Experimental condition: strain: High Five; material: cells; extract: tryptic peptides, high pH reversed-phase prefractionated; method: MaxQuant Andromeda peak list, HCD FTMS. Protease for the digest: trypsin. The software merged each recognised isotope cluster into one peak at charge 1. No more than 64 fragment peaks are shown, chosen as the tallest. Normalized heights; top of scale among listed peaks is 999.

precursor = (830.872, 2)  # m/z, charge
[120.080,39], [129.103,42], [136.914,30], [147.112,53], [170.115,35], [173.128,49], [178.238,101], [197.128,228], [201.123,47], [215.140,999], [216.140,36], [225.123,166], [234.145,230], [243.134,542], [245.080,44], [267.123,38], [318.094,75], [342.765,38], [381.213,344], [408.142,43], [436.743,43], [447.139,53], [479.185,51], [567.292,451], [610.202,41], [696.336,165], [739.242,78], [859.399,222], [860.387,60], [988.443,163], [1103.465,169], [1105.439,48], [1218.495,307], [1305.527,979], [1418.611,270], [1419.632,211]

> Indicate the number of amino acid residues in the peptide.
13 residues long.

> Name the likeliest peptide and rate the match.
ELLSDDEYEWFSK
Posterior probability: 99%

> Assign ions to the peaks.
{"147.112": "y_1 +K", "234.145": "y_2 +S", "381.213": "y_3 +F", "567.292": "y_4 +W", "696.336": "y_5 +E", "859.399": "y_6 +Y", "988.443": "y_7 +E", "1103.465": "y_8 +D", "1218.495": "y_9 +D", "1305.527": "y_10 +S", "1418.611": "y_11 +L", "243.134": "b_2 +EL", "129.103": "y_1-H2O", "225.123": "b_2-H2O", "215.140": "a_2", "173.128": "int LS-CO", "201.123": "int LS", "318.094": "int SDD", "408.142": "int DEY", "447.139": "int SDDE", "120.080": "Imm-F", "216.140": "a_2 13C"}

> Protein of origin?
DNA replication complex GINS protein PSF1 (LOC113497566, A0A7E5VXF3, Trichoplusia ni), residues 101 to 113.